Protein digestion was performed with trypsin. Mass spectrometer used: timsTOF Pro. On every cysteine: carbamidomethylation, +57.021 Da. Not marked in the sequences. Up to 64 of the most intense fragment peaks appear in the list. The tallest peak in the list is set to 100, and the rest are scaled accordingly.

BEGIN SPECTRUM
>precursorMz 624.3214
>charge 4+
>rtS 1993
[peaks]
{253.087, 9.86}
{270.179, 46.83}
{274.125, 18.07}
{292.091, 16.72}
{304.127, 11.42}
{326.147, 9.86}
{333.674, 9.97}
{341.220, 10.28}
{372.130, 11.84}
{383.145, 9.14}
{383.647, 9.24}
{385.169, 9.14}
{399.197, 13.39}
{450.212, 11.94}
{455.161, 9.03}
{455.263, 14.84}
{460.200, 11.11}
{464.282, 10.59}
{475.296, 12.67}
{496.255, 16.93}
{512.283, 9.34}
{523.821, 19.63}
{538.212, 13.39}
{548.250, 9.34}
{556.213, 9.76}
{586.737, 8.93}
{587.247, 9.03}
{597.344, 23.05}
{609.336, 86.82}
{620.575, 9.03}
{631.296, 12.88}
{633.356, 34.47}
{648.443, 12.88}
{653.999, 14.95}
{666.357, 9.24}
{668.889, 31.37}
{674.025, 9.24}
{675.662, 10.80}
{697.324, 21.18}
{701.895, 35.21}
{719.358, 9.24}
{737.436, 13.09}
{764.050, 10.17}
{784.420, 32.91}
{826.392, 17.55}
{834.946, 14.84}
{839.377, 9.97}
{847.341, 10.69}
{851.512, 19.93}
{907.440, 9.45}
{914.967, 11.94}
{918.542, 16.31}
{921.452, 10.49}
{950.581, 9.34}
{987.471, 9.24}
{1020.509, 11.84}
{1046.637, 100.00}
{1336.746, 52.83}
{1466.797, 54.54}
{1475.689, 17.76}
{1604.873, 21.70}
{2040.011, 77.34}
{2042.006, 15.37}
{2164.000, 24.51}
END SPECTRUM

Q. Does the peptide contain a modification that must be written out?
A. Yes: oxidation on M14.

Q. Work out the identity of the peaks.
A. 399.197 y3 +HDK, 512.283 y4 +L, 609.336 y5 +P, 737.436 y6 +K, 475.296 y8^2+ +VL, 1046.637 y9 +P, 523.821 y9^2+, 597.344 y10^2+ +M(ox), 1466.797 y13 +MAA, 784.420 y14^2+ +T, 834.946 y15^2+ +T, 914.967 y16^2+ +C, 2040.011 y18 +PN, 1020.509 y18^2+, 270.179 b3 +GIV, 341.220 b4 +A, 455.263 b5 +N, 666.357 b7 +PN, 826.392 b8 +C, 326.147 int(NPN), 648.443 int(PVLKPL)

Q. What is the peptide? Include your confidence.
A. GIVANPNCTTMAAM(ox)PVLKPLHDK
Probability correct: 90%
Other candidates: GIVANPNCTTM(ox)AAMPVLKPLHDK (confidence 10%)

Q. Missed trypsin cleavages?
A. It has none.